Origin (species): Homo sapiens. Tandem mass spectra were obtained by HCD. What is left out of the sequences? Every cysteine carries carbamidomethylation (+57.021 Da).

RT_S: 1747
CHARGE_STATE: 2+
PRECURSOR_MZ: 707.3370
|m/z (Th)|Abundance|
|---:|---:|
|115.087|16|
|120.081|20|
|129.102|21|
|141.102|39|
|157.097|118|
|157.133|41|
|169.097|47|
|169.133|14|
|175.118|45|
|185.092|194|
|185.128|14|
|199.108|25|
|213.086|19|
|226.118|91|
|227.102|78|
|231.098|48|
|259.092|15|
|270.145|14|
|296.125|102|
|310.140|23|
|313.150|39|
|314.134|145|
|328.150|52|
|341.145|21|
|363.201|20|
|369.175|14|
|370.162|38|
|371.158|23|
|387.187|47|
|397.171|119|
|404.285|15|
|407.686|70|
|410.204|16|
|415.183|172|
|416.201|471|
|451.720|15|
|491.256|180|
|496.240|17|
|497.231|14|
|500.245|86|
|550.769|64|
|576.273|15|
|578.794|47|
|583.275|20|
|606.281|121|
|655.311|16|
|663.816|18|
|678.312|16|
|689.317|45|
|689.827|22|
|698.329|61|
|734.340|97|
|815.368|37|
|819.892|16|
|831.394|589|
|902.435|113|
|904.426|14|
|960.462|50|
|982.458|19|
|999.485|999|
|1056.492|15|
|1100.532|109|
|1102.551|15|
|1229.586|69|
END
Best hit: SPETPAPQN[+0.9840]QTSR [0.90]
Elemental formula: C57H92N18O24
Mass error: +4.4 ppm
Backbone bonds with an ion: 11 of 12
Observed mass: 1412.659 Da
Order not shown by the fragments: T11-S12
Matched peaks:
  141.102 int PA-CO
  157.097 a2+
  169.097 int PA
  175.118 y1+
  185.092 b2+
  199.108 int TP
  213.086 int ET-H2O
  226.118 int PQ
  227.102 int PE
  231.098 int ET
  270.145 int TPA
  296.125 b3-H2O+
  310.140 int PET-H2O
  314.134 b3+
  328.150 int PET
  341.145 int PQN[+0.9840]
  363.201 y3+
  387.187 a4+
  397.171 b4-H2O+
  407.686 y7-NH3++
  415.183 b4+
  416.201 y7++
  451.720 y8++
  491.256 y4+
  496.240 int PETPA
  500.245 y9++
  550.769 y10++
  583.275 b6+
  606.281 y5+
  663.816 y12++
  698.329 p-H2O++
  734.340 y6+
  831.394 y7+
  902.435 y8+
  982.458 y9-NH3+
  999.485 y9+
  1100.532 y10+